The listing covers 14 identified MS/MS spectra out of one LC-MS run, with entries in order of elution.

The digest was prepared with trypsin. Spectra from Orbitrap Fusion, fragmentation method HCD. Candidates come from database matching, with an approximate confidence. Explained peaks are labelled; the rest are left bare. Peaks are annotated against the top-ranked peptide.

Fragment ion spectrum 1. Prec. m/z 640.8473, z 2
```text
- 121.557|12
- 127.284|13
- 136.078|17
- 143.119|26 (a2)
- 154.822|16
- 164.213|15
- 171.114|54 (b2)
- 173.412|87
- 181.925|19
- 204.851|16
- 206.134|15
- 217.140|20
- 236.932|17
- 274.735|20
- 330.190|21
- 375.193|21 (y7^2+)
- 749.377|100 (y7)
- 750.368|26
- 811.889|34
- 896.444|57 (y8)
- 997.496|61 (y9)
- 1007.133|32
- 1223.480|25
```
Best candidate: VALTFPESTSTK
Confidence: probable
Mods: none
Elemental formula: C57H93N13O20
Calculated monoisotopic mass: 1279.6660 Da
Explained intensity: 44%
Backbone bonds with an ion: 4 of 11
Residues whose order the peaks leave open: V1-A2, P6-K12

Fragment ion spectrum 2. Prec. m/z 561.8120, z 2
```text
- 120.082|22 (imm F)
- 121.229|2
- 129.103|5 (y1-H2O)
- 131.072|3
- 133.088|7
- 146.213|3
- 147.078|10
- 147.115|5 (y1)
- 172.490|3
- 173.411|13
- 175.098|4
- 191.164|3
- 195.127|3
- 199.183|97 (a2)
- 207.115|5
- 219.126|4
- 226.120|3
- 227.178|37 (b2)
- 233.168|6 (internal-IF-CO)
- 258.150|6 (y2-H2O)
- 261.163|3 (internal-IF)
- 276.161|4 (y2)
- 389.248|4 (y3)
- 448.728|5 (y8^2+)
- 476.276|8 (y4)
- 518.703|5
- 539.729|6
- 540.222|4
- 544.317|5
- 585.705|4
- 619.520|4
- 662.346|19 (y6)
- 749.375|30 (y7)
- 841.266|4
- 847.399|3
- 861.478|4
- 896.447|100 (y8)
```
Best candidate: LIFSGESIEK
Confidence: confident
Mods: none
Elemental formula: C51H83N11O17
Calculated monoisotopic mass: 1121.5968 Da
Explained intensity: 78%
Backbone bonds with an ion: 7 of 9
Residues whose order the peaks leave open: G5-E6

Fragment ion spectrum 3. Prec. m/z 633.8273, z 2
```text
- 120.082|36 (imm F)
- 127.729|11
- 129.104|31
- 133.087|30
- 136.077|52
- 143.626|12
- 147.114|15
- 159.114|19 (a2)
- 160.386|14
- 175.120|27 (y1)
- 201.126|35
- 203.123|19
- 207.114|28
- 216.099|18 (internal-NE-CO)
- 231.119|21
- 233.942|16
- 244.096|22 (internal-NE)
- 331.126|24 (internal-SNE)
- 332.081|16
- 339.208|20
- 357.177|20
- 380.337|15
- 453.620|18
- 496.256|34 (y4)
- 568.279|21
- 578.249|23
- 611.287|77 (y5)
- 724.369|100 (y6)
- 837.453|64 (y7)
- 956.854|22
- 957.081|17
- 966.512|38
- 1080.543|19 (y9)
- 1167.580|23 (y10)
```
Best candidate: VSNEILDFSSR
Confidence: confident
Mods: none
Elemental formula: C54H87N15O20
Calculated monoisotopic mass: 1265.6252 Da
Explained intensity: 48%
Backbone bonds with an ion: 7 of 10
Residues whose order the peaks leave open: N3-E4, F8-S10

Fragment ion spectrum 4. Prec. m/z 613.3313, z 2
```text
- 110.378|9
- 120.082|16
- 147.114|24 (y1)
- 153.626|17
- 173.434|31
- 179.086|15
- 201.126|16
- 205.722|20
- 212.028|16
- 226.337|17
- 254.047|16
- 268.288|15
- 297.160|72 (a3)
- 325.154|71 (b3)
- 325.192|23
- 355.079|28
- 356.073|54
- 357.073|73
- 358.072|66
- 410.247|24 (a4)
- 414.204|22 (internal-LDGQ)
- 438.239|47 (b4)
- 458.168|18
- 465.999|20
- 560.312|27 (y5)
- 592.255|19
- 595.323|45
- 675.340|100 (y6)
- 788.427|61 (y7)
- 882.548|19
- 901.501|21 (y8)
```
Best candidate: [Gln->pyro-Glu]-QNVLLDGQEVK
Confidence: confident
Mods: cyclisation to pyroglutamate on the N-terminus
Elemental formula: C53H88N14O19
Calculated monoisotopic mass: 1224.6350 Da
Explained intensity: 46%
Backbone bonds with an ion: 5 of 10
Residues whose order the peaks leave open: Q1-V3, G7-V10

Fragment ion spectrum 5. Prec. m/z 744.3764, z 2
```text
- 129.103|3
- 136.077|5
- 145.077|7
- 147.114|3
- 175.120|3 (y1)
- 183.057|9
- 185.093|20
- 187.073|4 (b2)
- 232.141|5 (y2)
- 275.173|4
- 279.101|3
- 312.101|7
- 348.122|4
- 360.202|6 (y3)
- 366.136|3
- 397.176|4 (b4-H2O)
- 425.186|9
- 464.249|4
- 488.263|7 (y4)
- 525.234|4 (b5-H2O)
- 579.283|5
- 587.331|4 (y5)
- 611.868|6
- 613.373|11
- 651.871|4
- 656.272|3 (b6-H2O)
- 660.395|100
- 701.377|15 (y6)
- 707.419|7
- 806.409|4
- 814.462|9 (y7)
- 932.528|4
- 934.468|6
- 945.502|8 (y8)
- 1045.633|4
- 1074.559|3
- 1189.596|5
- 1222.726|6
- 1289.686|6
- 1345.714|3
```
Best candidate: EGLDQMLNVQQGR
Confidence: confident
Mods: none
Elemental formula: C60H102N20O22S
Calculated monoisotopic mass: 1486.7198 Da
Explained intensity: 22%
Backbone bonds with an ion: 9 of 12
Residues whose order the peaks leave open: E1-G2, L3-Q5

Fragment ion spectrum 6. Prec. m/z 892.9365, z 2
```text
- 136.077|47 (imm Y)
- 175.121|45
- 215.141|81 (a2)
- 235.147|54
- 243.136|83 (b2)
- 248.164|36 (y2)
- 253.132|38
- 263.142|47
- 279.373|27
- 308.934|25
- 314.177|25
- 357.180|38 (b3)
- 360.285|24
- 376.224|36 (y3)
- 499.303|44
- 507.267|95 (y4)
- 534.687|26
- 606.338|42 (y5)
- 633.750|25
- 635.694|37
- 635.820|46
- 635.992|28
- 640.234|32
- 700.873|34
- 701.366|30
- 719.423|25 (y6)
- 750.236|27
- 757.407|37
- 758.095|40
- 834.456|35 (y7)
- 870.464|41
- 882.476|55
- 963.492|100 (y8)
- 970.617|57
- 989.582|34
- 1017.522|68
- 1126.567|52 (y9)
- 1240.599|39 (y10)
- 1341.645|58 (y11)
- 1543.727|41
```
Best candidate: LENSTNYEDLVMQTK
Confidence: confident
Mods: none
Elemental formula: C75H121N19O29S
Calculated monoisotopic mass: 1783.8298 Da
Explained intensity: 44%
Backbone bonds with an ion: 12 of 14
Residues whose order the peaks leave open: L1-E2, T14-K15

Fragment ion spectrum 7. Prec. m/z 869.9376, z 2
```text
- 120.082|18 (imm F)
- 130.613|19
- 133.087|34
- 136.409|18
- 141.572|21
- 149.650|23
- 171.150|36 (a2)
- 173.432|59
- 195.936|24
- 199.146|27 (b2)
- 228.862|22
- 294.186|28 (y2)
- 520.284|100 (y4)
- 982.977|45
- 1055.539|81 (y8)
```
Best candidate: VVNEGANPFYQPEFK
Confidence: probable
Mods: none
Elemental formula: C81H115N19O24
Calculated monoisotopic mass: 1737.8362 Da
Explained intensity: 52%
Backbone bonds with an ion: 4 of 14
Residues whose order the peaks leave open: N3-N7, P8-Q11, P12-E13, F14-K15

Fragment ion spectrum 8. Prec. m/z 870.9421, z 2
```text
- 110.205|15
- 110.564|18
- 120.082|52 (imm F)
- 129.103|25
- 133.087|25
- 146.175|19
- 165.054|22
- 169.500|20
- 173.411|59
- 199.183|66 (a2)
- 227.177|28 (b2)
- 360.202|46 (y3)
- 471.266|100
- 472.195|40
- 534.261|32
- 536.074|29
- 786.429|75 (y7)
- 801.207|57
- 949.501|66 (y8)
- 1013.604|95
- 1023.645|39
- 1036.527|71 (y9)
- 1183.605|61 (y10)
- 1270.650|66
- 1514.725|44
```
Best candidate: ILEDSFSYANQLGQR
Confidence: probable
Mods: none
Elemental formula: C76H117N21O26
Calculated monoisotopic mass: 1739.8479 Da
Explained intensity: 40%
Backbone bonds with an ion: 6 of 14
Residues whose order the peaks leave open: E3-S5, A9-L12, G13-R15

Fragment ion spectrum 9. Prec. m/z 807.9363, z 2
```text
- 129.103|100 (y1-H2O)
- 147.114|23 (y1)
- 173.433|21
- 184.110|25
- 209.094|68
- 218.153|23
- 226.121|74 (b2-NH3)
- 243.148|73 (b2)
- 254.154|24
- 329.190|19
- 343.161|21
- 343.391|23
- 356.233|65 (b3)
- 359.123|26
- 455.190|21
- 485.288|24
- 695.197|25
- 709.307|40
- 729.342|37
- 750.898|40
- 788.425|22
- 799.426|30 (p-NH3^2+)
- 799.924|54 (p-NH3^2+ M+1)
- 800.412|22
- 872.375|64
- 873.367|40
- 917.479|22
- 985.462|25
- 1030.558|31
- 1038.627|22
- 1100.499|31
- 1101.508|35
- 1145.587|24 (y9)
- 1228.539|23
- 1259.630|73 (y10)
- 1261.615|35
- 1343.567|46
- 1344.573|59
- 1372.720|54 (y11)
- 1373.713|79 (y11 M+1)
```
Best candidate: KNLNLENWIDDIK
Confidence: probable
Mods: none
Elemental formula: C72H115N19O23
Calculated monoisotopic mass: 1613.8413 Da
Explained intensity: 42%
Backbone bonds with an ion: 4 of 12
Residues whose order the peaks leave open: K1-N2, L5-I12

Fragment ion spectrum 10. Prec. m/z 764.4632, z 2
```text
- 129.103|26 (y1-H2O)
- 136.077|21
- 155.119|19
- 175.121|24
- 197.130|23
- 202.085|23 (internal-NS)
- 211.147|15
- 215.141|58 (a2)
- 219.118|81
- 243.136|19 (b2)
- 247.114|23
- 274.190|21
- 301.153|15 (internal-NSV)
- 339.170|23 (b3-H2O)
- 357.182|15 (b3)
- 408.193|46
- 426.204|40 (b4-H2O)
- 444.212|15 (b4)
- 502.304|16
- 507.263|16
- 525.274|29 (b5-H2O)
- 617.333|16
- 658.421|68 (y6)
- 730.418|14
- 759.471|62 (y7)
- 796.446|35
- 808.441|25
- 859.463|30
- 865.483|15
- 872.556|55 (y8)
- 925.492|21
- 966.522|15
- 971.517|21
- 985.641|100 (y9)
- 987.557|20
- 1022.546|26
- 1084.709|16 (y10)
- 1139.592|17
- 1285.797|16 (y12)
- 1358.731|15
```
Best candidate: EINSVLLTPTLVTK
Confidence: confident
Mods: none
Elemental formula: C69H122N16O22
Calculated monoisotopic mass: 1526.8920 Da
Explained intensity: 50%
Backbone bonds with an ion: 7 of 13
Residues whose order the peaks leave open: E1-I2, P9-K14

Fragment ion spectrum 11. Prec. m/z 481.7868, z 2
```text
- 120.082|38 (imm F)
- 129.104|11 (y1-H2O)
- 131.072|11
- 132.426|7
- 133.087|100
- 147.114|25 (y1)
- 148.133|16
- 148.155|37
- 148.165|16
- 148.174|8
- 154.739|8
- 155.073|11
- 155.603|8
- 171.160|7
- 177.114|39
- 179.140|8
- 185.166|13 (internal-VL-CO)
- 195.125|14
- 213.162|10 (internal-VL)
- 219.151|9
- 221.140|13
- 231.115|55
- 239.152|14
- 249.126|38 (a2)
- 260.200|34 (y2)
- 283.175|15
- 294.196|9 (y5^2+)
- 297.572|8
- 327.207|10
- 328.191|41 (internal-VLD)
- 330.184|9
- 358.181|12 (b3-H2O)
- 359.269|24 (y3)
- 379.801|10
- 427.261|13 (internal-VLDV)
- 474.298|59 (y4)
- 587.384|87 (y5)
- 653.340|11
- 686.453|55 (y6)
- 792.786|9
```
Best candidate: EFVLDVLK
Confidence: confident
Mods: none
Elemental formula: C46H75N9O13
Calculated monoisotopic mass: 961.5484 Da
Explained intensity: 51%
Backbone bonds with an ion: 6 of 7
Residues whose order the peaks leave open: E1-F2

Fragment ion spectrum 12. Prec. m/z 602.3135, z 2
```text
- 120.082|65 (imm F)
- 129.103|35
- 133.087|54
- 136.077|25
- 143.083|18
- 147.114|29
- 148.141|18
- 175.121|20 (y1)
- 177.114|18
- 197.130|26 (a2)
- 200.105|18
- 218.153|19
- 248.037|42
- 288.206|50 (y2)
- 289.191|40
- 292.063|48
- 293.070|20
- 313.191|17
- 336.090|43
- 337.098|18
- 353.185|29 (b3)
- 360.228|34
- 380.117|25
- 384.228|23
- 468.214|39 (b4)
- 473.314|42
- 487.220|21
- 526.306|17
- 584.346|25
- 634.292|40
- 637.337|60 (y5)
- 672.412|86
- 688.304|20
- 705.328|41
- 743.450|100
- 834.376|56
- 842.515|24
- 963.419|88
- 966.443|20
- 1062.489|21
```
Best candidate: [Gln->pyro-Glu]-QIQDVSFDIR
Confidence: confident
Mods: cyclisation to pyroglutamate on the N-terminus
Elemental formula: C53H82N14O18
Calculated monoisotopic mass: 1202.5932 Da
Explained intensity: 20%
Backbone bonds with an ion: 5 of 9
Residues whose order the peaks leave open: Q1-Q3, S6-D8

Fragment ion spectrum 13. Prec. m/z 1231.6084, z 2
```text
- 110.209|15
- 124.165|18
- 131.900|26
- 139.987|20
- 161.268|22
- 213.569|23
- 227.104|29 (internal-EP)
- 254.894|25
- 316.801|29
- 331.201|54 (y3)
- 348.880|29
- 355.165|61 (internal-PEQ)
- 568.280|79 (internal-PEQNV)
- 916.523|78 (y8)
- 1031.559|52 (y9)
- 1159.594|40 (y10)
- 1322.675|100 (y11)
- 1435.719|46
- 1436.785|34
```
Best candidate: TNDEPEQNVIYQDPIDLFSPK
Confidence: probable
Mods: none
Elemental formula: C109H164N26O39
Calculated monoisotopic mass: 2461.1649 Da
Explained intensity: 63%
Backbone bonds with an ion: 5 of 20
Residues whose order the peaks leave open: T1-I10, P14-F18, S19-K21

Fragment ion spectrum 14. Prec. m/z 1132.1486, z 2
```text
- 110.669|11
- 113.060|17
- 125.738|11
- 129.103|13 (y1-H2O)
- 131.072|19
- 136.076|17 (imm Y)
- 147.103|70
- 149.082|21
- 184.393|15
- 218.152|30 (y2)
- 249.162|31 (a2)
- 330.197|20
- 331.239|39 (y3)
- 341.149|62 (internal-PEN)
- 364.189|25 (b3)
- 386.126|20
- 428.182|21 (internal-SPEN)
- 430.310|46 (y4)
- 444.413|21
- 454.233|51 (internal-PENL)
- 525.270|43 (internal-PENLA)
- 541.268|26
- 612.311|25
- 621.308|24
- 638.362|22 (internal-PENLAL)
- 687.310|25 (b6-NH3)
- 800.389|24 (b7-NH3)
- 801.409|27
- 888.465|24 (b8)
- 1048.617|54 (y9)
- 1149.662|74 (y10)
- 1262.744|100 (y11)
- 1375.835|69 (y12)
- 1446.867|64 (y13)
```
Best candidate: IYSPENLALLTYDQLVVLAK
Confidence: probable
Mods: none
Elemental formula: C106H171N23O31
Calculated monoisotopic mass: 2262.2511 Da
Explained intensity: 72%
Backbone bonds with an ion: 9 of 19
Residues whose order the peaks leave open: I1-S3, P4-L7, Y12-V16, A19-K20